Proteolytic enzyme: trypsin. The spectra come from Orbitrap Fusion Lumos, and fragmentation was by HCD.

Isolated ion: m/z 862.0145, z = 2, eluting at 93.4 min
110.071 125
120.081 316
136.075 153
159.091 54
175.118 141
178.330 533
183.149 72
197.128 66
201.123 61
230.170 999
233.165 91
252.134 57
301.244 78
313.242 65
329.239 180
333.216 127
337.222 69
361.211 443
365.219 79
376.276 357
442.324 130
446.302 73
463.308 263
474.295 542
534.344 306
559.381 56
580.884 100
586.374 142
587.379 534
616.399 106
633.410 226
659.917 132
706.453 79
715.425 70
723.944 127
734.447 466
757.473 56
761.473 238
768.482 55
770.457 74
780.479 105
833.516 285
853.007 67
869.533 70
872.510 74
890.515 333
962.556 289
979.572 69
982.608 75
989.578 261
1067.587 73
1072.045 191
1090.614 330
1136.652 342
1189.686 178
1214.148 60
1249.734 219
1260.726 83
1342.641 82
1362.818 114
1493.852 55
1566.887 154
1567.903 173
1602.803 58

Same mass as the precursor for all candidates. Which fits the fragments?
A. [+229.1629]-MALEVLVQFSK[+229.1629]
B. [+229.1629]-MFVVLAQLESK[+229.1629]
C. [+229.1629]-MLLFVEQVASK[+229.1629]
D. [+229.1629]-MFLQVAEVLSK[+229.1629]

Answer: C
Compare the matched b and y ions: 5 for A, 5 for B, 19 for C and 5 for D.

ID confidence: secure, 99%
Peaks accounted for: 376.28 -> y1; 463.31 -> y2; 534.34 -> y3; 633.41 -> y4; 761.47 -> y5; 890.52 -> y6; 989.58 -> y7; 1136.65 -> y8; 1249.73 -> y9; 1362.82 -> y10; 361.21 -> b1; 474.30 -> b2; 587.38 -> b3; 734.45 -> b4; 833.52 -> b5; 962.56 -> b6; 1090.61 -> b7; 1189.69 -> b8; 1260.73 -> b9; 872.51 -> y6-H2O; 333.22 -> a1; 446.30 -> a2; 559.38 -> a3; 706.45 -> a4; 853.01 -> parent-H2O 2+; 120.08 -> imm. F; 230.17 -> tag ion
Looks chimeric with: [+229.1629]-VLPGSSVLFLC[+57.0215]DMQEK[+229.1629]FR, 3+, precursor 862.14. Ions: 175.12 -> y1; 442.32 -> b2; 770.46 -> b6; 869.53 -> b7; 982.61 -> b8; 1067.59 -> y6; 1342.64 -> y8; 1602.80 -> y10